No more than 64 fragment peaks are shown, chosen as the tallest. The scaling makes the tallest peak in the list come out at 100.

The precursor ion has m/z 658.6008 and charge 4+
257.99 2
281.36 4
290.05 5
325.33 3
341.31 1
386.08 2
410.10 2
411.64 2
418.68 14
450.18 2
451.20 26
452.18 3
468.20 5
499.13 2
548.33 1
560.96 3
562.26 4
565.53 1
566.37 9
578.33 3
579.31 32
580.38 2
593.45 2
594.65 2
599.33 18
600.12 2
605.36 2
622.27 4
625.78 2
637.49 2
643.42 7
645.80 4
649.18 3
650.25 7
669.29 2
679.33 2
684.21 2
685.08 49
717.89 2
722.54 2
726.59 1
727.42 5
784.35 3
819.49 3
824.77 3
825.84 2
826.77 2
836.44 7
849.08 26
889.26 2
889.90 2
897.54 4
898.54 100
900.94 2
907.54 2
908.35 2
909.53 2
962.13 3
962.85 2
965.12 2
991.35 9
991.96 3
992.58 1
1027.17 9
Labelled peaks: 451.20 is y1 +K[+304.2054] | 579.31 is y2 +Q | 650.25 is y3 +A | 836.44 is y4 +W | 418.68 is y4²⁺ | 962.13 is y13²⁺ | 499.13 is b2 +[+304.2054]-GH | 411.64 is b5²⁺ +PII | 784.35 is b11²⁺ | 898.54 is b13²⁺ +EV | 991.35 is b14²⁺ +W | 1027.17 is b15²⁺ +A | 562.26 is y2-NH3 | 578.33 is b3-H2O | 849.08 is b12²⁺ or y11²⁺ | 452.18 is y1+i | 580.38 is y2+i
Potential peptides:
  [+304.2054]-GHPIIIC[+57.0215]NENDEVWAQK[+304.2054] (confidence 0.99)
Chemical formula: C102[13C]14H183N31[15N]2O34S | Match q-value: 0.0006

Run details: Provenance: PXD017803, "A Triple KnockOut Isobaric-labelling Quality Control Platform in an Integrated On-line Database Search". In terms of species, the sample is from Saccharomyces cerevisiae. The proteins had been digested by trypsin. MS2 fragmentation method: CID. Low-resolution MS/MS; allow 0.5 m/z on fragment masses.